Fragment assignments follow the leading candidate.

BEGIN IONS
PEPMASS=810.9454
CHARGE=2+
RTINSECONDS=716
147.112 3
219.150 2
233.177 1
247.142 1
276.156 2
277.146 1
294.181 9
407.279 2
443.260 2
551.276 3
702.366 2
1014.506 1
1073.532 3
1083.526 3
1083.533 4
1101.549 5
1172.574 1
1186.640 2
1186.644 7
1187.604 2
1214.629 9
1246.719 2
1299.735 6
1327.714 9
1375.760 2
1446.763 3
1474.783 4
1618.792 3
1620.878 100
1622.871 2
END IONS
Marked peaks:
147.112 → y1 +K
294.181 → y2 +F
247.142 → b2 +VF
702.366 → b6
1014.506 → b9 +PTN
1101.549 → b10 +S
551.276 → b10 2+
1214.629 → b11 +I
1327.714 → b12 +I
1474.783 → b13 +F
1083.533 → b10-H2O
219.150 → a2
1186.640 → a11
1620.878 → precursor
Best candidate: VFQGNRPTNSIIFK
Chance of being right: 99%
Chemical formula: C74H117N21O20; Monoisotopic mass: 1619.8784 Da; Mass error: -1.3 ppm; Matched intensity: 79%; Backbone bonds with an ion: 7 of 13; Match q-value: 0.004; Precursor neutral mass: 1619.876 Da

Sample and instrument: The sample derives from Dicentrarchus labrax. Sample details: run type: pooled QC. Digestion of the proteins employed trypsin. MS instrument: TripleTOF 5600.